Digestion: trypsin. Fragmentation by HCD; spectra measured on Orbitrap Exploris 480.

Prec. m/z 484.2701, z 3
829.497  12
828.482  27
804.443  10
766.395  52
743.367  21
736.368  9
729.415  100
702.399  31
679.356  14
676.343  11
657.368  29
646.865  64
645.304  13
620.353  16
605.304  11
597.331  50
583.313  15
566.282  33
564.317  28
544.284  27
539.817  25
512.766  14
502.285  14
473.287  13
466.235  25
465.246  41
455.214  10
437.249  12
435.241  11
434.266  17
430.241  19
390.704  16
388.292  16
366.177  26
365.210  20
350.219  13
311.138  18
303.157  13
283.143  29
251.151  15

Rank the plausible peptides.
GTVDLHVPEDLKK
Confidence in the match: 0.99

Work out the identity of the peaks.
303.16 b6-H2O++ | 350.22 int LHV | 365.21 y6++ | 366.18 int DLH | 388.29 y3 | 455.21 int PEDL | 465.25 int VDLH | 539.82 y9++ | 583.31 int PEDLK | 597.33 y10++ | 605.30 b6-H2O | 646.87 y11++ | 729.42 y6 | 828.48 y7